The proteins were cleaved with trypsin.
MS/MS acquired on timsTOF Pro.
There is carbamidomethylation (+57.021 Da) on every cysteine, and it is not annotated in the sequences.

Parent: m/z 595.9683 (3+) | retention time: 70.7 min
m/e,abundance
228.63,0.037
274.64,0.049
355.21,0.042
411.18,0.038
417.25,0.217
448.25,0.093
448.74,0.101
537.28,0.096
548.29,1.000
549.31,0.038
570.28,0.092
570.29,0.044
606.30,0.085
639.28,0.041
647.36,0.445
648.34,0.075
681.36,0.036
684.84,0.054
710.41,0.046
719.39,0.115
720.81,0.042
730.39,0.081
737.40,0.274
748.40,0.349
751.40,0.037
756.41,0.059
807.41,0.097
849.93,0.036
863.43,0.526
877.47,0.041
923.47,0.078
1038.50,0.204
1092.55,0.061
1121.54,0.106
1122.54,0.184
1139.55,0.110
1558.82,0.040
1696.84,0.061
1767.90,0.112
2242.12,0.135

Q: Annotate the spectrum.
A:
417.25	y3 +IER
548.29	y4 +M
274.64	y4++
647.36	y5 +V
748.40	y6 +T
863.43	y7 +D
807.41	y13++
537.28	b5
737.40	b7 +SL
923.47	b8 +W
1038.50	b9 +D
1139.55	b10 +T
570.28	b10++
730.39	y6-H2O
684.84	y11-H2O++
1696.84	y14-H2O
606.30	b6-H2O
719.39	b7-H2O
1121.54	b10-H2O
1122.54	b10-NH3

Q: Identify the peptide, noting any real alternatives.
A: {"ATNLHSLWDTVMIER": "99%"}